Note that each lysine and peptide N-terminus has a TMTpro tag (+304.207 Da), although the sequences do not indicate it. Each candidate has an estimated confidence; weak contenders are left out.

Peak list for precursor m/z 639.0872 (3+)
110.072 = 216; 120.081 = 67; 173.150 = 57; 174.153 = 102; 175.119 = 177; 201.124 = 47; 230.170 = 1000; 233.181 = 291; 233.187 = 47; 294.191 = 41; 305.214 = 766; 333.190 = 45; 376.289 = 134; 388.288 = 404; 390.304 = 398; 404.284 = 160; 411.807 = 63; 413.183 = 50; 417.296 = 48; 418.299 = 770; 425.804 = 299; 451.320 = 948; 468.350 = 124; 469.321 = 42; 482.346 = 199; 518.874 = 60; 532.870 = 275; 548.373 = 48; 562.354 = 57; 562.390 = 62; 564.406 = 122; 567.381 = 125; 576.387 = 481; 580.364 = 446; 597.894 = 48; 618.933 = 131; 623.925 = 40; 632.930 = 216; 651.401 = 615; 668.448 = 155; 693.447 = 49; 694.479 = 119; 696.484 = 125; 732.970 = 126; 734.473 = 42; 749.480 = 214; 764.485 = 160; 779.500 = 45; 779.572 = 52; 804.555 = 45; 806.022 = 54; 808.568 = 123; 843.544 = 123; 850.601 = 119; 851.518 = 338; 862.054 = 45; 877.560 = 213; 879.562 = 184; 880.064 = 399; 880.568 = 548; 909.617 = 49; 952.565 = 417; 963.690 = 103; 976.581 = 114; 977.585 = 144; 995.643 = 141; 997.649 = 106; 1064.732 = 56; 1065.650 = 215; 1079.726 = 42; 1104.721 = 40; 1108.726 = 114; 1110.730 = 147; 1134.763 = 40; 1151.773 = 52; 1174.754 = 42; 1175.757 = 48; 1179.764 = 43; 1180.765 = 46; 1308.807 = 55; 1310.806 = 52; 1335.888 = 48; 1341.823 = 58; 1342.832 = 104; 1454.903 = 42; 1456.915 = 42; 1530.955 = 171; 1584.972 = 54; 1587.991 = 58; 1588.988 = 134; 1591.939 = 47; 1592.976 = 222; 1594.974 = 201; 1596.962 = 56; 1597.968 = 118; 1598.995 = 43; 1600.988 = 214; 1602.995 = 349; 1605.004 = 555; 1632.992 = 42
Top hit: IKLTSIAEK (confident)
Mods: only the fixed ones
Elemental formula: C69[13C]21H158N14[15N]6O23
Calculated mass: 1914.2335 Da
Matched intensity: 45%
Cleavages seen: 8 of 8
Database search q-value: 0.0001
From protein: Histidine ammonia-lyase (Hal, P35492)
Protein positions: 136-144
Taxon: Mus musculus
Precursor neutral mass: 1914.240 Da
Matched peaks:
SI internal: 201.124
cleaved tag: 305.214
a1: 390.304
b2-NH3++: 417.296
b1: 418.299
b2++: 425.804
y1: 451.320
b3++: 482.346
b4++: 532.870
y2-H2O: 562.354
b5-H2O++: 567.381
b5++: 576.387
y2: 580.364
b6-H2O++: 623.925
b6++: 632.930
y3: 651.401
b7++: 668.448
b8++: 732.970
KLTS internal: 734.473
y8++: 749.480
y4: 764.485
b2: 850.601
y5: 851.518
y6: 952.565
b3: 963.690
b4: 1064.732
y7: 1065.650
b5: 1151.773
b7: 1335.888

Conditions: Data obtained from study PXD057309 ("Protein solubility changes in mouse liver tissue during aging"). The sample material stems from Mus musculus. The study examines how protein solubility changes in mouse liver with age, profiling soluble and insoluble (insolubilome) protein fractions. Liver tissue fractions from mice of different ages were TMT 18-plex labelled, pooled and fractionated, so each run holds all conditions. The digest was prepared with trypsin. Mass spectrometer: Orbitrap Exploris 480. Fragmentation method: HCD.